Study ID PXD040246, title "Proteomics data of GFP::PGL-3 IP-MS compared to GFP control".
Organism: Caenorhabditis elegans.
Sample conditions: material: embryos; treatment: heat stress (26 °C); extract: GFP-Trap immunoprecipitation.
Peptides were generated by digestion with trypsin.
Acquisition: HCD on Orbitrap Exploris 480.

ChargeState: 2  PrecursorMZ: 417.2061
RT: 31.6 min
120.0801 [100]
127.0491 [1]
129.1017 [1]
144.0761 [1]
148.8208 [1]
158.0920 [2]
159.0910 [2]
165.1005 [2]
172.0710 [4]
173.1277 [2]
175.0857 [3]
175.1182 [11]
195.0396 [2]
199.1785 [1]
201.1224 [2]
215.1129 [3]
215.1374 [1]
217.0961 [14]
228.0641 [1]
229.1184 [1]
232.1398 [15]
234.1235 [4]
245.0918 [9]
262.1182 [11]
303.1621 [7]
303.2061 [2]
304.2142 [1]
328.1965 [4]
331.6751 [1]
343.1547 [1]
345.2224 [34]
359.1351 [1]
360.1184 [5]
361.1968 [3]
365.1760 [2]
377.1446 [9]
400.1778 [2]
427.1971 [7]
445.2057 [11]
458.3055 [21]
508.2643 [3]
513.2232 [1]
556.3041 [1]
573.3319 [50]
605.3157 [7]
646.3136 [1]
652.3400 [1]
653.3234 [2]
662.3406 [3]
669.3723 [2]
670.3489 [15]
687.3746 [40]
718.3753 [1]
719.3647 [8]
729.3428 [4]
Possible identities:
1) NGGPFWR - almost certain
Modified residues: none
Mass error: -0.4 ppm
Intensity explained: 34%
Bonds covered: 6 of 6
Precursor neutral mass: 832.398 Da
Peak assignments: 120.08 = imm F, 144.08 = a2+, 158.09 = y1-NH3+, 159.09 = imm W, 172.07 = b2+, 175.12 = y1+, 303.16 = y4++, 331.68 = y5++, 361.20 = y2+, 508.26 = y3+, 605.32 = y4+, 662.34 = y5+, 719.36 = y6+